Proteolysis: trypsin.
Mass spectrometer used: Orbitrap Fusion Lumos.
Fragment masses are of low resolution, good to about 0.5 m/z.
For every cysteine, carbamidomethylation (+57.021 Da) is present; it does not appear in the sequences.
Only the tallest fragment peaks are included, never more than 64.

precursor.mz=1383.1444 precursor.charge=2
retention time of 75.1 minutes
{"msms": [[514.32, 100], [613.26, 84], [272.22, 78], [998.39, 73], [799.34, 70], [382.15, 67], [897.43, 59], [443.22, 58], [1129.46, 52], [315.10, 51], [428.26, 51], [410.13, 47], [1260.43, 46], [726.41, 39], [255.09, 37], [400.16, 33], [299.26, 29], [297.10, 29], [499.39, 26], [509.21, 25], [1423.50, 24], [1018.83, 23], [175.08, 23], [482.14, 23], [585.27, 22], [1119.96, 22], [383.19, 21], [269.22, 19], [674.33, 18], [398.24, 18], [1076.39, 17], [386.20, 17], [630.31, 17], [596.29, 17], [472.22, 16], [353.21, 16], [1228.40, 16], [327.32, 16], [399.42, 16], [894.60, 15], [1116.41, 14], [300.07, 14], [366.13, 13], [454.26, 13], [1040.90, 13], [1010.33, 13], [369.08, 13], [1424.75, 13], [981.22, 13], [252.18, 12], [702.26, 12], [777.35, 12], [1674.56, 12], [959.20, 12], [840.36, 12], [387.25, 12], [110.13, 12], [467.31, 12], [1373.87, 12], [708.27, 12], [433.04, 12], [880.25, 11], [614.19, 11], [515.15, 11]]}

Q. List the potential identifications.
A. EAGGIVSDFTGGHNYMMTGNIVAGNPR
How sure: 0.99
Not ruled out: none found

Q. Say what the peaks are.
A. imm(H) at 110.13; y1 at 175.08; y2-NH3 at 255.09; y2 at 272.22; b4-H2O at 297.10; b4 at 315.10; y3-NH3 at 369.08; y3 at 386.20; a5 at 400.16; b5-H2O at 410.13; b5 at 428.26; y4 at 443.22; a6 at 499.39; b6-H2O at 509.21; y5 at 514.32; y5 13C at 515.15; b7-H2O or y6-NH3 at 596.29; y6 at 613.26; y7-H2O at 708.27; y7 at 726.41; y8 at 840.36; y9 at 897.43; y10 at 998.39; y20^2 at 1076.39; y21^2 at 1119.96; y11 at 1129.46; b13 at 1228.40; y12 at 1260.43; y13 at 1423.50; y15 at 1674.56

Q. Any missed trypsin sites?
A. Count: 0.

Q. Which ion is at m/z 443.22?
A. For m/z 443.22, the assignment is y4: the last 4 residues (GNPR), charge 1+.

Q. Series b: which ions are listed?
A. b4, b5 and b13.